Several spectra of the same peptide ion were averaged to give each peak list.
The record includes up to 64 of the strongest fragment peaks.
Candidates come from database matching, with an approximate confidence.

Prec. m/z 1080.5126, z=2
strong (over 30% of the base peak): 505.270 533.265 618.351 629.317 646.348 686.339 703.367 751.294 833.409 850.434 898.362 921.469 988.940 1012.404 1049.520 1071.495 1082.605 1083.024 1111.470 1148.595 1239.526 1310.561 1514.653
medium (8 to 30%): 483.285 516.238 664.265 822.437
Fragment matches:
| m/z | ion |
|---|---|
| 505.27 | a5+ |
| 516.24 | b5-NH3+ |
| 533.27 | b5+ |
| 618.35 | a6+ |
| 629.32 | b6-NH3+ |
| 646.35 | b6+ |
| 664.27 | y5+ |
| 686.34 | b7-NH3+ |
| 703.37 | b7+ |
| 751.29 | y6+ |
| 822.44 | a8+ |
| 833.41 | b8-NH3+ |
| 850.43 | b8+ |
| 898.36 | y7+ |
| 921.47 | b9+ |
| 1012.40 | y8+ |
| 1049.52 | b10+ |
| 1071.50 | precursor-H2O++ |
| 1111.47 | y9+ |
| 1148.60 | b11+ |
| 1239.53 | y10+ |
| 1310.56 | y11+ |
| 1514.65 | y13+ |
Peptide: ALYNALGFAQVNFSNDMER
Certainty: high, 99%
Runners-up: none in contention
Mods: none; Molecular formula: C95H142N26O30S; Explained intensity: 86%; Order taken from the database: A1-A5, N15-R19

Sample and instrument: The sample was prepared from Zea mays. Fragmentation | CID.